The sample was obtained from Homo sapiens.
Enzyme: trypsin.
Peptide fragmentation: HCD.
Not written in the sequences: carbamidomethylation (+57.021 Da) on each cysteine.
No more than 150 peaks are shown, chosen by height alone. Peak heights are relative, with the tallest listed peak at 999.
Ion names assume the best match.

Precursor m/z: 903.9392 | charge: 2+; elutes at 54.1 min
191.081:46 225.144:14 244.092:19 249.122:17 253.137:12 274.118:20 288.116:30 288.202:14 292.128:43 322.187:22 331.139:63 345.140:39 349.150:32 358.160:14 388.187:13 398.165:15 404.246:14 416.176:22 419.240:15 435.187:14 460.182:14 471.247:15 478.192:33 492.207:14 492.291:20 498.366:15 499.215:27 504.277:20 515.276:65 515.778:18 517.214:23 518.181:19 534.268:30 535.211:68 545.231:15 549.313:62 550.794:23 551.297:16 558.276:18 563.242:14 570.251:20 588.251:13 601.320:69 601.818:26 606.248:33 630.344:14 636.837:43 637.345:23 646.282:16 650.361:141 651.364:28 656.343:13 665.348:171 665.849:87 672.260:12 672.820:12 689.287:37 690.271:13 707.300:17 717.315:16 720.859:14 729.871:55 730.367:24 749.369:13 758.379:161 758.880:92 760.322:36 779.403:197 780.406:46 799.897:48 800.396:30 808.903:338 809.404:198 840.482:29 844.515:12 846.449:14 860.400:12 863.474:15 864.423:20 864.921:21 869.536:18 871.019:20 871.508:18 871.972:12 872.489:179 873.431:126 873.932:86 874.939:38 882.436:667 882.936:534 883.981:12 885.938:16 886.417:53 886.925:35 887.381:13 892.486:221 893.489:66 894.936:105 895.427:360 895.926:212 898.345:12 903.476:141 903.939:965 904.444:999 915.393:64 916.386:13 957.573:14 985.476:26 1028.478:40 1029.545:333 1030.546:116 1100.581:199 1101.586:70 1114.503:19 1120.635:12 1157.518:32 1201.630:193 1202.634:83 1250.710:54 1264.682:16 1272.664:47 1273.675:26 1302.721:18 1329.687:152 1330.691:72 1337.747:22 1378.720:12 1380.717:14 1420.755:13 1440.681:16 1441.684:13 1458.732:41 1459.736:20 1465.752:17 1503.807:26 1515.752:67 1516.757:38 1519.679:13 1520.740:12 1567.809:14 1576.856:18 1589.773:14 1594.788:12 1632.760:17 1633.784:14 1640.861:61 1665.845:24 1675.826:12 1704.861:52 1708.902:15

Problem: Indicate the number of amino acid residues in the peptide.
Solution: Its length is 17 residues.

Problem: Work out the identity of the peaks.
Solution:
- 288.20: y(2)
- 492.29: y(4)
- 549.31: y(5)
- 650.36: y(6)
- 779.40: y(7)
- 892.49: y(8)
- 1029.55: y(9)
- 515.28: y(9)++
- 1100.58: y(10)
- 550.79: y(10)++
- 1201.63: y(11)
- 601.32: y(11)++
- 1272.66: y(12)
- 636.84: y(12)++
- 1329.69: y(13)
- 665.35: y(13)++
- 1458.73: y(14)
- 729.87: y(14)++
- 1515.75: y(15)
- 758.38: y(15)++
- 808.90: y(16)++
- 191.08: b(1)
- 292.13: b(2)
- 349.15: b(3)
- 478.19: b(4)
- 535.21: b(5)
- 606.25: b(6)
- 707.30: b(7)
- 915.39: b(9)
- 1028.48: b(10)
- 1157.52: b(11)
- 1519.68: b(15)
- 1632.76: b(16)
- 656.34: y(13)-H2O++
- 720.86: y(14)-H2O++
- 749.37: y(15)-H2O++
- 799.90: y(16)-H2O++
- 274.12: b(2)-H2O
- 331.14: b(3)-H2O
- 460.18: b(4)-H2O
- 689.29: b(7)-H2O
- 760.32: b(8)-H2O
- 894.94: precursor-H2O++
- 895.43: precursor-NH3++
- 903.94: precursor++
- 244.09: int(GEG)
- 288.12: int(TGE)
- 322.19: int(AHL)
- 345.14: int(TGEG)
- 515.78: y(9)++ 13C
- 551.30: y(10)++ 13C
- 601.82: y(11)++ 13C
- 651.36: y(6) 13C
- 665.85: y(13)++ 13C
- 730.37: y(14)++ 13C
- 758.88: y(15)++ 13C
- 780.41: y(7) 13C
- 800.40: y(16)-H2O++ 13C
- 809.40: y(16)++ 13C
- 893.49: y(8) 13C
- 895.93: precursor-NH3++ 13C
- 904.44: precursor++ 13C
- 1030.55: y(9) 13C
- 1101.59: y(10) 13C
- 1202.63: y(11) 13C
- 1273.68: y(12) 13C
- 1330.69: y(13) 13C
- 1459.74: y(14) 13C
- 1516.76: y(15) 13C

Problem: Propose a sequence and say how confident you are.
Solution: [Carbamyl]-FTGEGATAHLETGGFIR
Assignment confidence: 0.99

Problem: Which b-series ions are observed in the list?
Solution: b1, b2, b3, b4, b5, b6, b7, b9, b10, b11, b15 and b16.

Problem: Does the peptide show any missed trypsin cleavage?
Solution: No missed cleavages.

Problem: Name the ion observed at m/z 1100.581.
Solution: The ion observed at m/z 1100.581 is y(10). It represents the last 10 residues (AHLETGGFIR), charge 1+.